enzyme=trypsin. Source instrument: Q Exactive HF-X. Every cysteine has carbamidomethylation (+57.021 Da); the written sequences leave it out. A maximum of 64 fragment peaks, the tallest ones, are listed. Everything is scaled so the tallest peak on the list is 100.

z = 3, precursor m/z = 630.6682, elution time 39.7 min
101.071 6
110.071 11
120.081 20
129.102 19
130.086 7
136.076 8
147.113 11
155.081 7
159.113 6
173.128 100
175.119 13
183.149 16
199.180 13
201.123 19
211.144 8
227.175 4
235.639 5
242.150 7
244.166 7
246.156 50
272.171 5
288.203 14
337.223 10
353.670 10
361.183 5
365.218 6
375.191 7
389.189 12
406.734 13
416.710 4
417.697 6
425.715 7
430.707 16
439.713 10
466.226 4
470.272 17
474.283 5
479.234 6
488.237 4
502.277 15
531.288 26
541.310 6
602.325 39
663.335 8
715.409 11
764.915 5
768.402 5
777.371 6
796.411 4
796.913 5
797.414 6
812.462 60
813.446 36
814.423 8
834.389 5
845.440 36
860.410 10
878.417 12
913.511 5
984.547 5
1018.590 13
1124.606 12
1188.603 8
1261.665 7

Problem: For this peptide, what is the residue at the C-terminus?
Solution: The residue is arginine (R).

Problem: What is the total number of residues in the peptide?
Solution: 19 amino acid residues.

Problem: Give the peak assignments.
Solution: {"175.119": "y1 +R", "246.156": "y2 +A", "361.183": "y3 +D", "531.288": "y5 +GI", "602.325": "y6 +A", "715.409": "y7 +L", "812.462": "y8 +P", "406.734": "y8^2", "913.511": "y9 +T", "984.547": "y10 +A", "1188.603": "y12 +GM(ox)", "663.335": "y13^2 +H", "768.402": "y15^2 +PI", "796.913": "y16^2 +G", "845.440": "y17^2 +P", "201.123": "b2 +SL", "1124.606": "y12-CH4SO", "1261.665": "y13-CH4SO", "764.915": "y16-CH4SO^2", "813.446": "y17-CH4SO^2", "173.128": "a2", "155.081": "internal PG", "183.149": "internal LP-CO", "211.144": "internal LP", "242.150": "internal LAG", "365.218": "internal LPGP", "502.277": "internal PGPIH", "110.071": "immonium H", "797.414": "y16^2+i"}

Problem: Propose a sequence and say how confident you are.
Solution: SLPGPIHGM(ox)ATPLAGIDAR
ID confidence: 0.99

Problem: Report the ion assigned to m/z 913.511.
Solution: Ion y9 is the peak at m/z 913.511: the last 9 residues (TPLAGIDAR), charge 1+.